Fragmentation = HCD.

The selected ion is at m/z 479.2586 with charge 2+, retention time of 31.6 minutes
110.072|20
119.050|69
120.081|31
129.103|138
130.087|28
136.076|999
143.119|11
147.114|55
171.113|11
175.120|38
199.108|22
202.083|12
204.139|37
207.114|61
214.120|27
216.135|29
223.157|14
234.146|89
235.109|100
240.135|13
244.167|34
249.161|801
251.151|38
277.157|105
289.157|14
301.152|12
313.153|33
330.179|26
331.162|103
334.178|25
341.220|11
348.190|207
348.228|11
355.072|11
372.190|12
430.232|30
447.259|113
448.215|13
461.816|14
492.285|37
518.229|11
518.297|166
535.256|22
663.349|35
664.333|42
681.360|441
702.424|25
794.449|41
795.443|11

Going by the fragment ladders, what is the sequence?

A precursor at m/z 479.2586 with charge 2+ means a neutral mass of 956.503 Da.

Reading the y ions from the C-terminus, with water plus a proton (19.018) as the start:
y1 147.114: +128.096 = K
y2 234.146: +87.032 = S
y3 348.190: +114.044 = N
y4 447.259: +99.069 = V
y5 518.297: +71.038 = A
y6 681.360: +163.063 = Y
y7 794.449: +113.089 = L/I
Between the last y ion and the whole peptide (MH+): 163.06 = Y

Result: YLYAVNSK, 956.497 Da (calculated). Telling L from I takes more than these masses.

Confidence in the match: 0.99
Fragment ions:
y1-H2O: 129.103
y1-NH3: 130.087
imm(Y): 136.076
AV-CO internal: 143.119
y1: 147.114
AV internal: 171.113
NS internal: 202.083
YA-CO internal: 207.114
VN internal: 214.120
y2-H2O: 216.135
y2: 234.146
YA internal: 235.109
a2: 249.161
b2: 277.157
VNS internal: 301.152
y3-H2O: 330.179
y3-NH3: 331.162
YAV internal: 334.178
y3: 348.190
AVNS internal: 372.190
y4-NH3: 430.232
y4: 447.259
y5: 518.297
y6-H2O: 663.349
y6-NH3: 664.333
y6: 681.360
y7: 794.449